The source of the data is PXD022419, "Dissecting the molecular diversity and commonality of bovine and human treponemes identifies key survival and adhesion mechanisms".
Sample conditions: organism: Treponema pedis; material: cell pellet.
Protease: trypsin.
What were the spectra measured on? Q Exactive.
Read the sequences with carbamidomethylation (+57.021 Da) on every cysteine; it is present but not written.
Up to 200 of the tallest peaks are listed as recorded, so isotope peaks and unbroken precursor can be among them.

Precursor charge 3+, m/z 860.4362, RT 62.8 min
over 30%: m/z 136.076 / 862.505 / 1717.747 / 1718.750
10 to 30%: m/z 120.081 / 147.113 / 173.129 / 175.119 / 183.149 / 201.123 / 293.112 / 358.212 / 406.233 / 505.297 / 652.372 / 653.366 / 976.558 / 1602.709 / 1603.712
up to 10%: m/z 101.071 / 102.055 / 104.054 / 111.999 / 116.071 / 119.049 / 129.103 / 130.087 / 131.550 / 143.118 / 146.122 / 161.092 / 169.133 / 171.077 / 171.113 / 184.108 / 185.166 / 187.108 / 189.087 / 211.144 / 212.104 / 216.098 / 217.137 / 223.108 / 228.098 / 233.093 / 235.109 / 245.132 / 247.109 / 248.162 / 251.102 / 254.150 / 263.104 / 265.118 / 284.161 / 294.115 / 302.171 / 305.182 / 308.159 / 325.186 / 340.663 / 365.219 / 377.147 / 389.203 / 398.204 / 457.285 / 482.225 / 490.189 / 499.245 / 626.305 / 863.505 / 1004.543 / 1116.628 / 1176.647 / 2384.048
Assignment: TSLSQYESVTGSYSLNPIFVTGTK, confident, 99%
Elemental formula: C115H179N27O40
Calculated mass: 2578.2803 Da
Precursor mass error: +2.5 ppm
Share of listed intensity explained: 57%
Precursor neutral mass: 2578.287 Da
Residues the ladder does not order: T1-S2, Q5-Y13, S14-L15, P17-I18
Peak annotations:
101.071,Q immonium
102.055,E immonium
116.071,y2-NH3^2
120.081,F immonium
129.103,y1-H2O
130.087,y1-NH3
136.076,Y immonium
147.113,y1
161.092,a2
171.077,b2-H2O
173.129,int. SL-CO
183.149,int. PI-CO
184.108,int. NP-CO
187.108,int. SV
189.087,b2
201.123,int. SL
211.144,int. PI
212.104,int. NP
216.098,int. SQ
223.108,int. SY-CO
233.093,int. SY-H2O
248.162,y2
251.102,int. SY
265.118,int. YE-CO
284.161,b3-H2O
293.112,int. YE
294.115,int. YE+i
302.171,b3
305.182,y3
325.186,int. LNP
358.212,int. PIF
389.203,b4
406.233,y4
457.285,int. PIFV
499.245,b5-H2O
505.297,y5
652.372,y6
862.505,y8
863.505,y8+i
976.558,y9
1176.647,y11